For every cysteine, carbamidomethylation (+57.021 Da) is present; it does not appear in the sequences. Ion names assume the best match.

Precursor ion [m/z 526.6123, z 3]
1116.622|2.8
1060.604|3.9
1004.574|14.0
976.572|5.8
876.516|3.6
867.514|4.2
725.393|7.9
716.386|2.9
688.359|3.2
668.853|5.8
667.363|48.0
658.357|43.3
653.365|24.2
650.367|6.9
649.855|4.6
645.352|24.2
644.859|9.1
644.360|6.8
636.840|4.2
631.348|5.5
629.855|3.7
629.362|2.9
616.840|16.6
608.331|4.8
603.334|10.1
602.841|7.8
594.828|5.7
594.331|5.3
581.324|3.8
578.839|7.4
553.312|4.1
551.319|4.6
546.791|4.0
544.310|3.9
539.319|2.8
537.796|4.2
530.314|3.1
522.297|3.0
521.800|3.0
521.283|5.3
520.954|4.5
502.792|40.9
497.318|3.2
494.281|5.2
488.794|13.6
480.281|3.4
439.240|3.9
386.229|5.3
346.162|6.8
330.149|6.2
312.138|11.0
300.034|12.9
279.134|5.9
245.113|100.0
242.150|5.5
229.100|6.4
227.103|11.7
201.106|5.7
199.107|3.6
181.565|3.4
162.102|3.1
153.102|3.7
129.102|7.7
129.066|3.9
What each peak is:
ion	m/z
y2	245.113
y3	346.162
y11^2	668.853
y12^2	725.393
b2	129.066
b3	242.150
b5	497.318
b8	867.514
b9	1004.574
b9^2	502.792
b10^2	551.319
b11^2	616.840
b12^2	667.363
y2-H2O	227.103
y12-H2O^2	716.386
b9-NH3^2	494.281
b11-NH3^2	608.331
b12-H2O^2	658.357
internal-TP	199.107
internal-PM-CO	201.106
internal-PM	229.100
internal-PMT-H2O	312.138
internal-PMT	330.149
Possible peptides: {"GAIVRQKNHPMTPE": "99%"}
Modifications: none | Chemical formula: C67H112N22O20S | Theoretical neutral mass: 1576.8144 Da | Explained intensity: 59% | Cleavages seen: 8 of 13 | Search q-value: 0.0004 | Neutral mass: 1576.815 Da

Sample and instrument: The sample analysed here came from Homo sapiens. The protease here was chymotrypsin. MS/MS on Orbitrap Eclipse, fragmentation by HCD.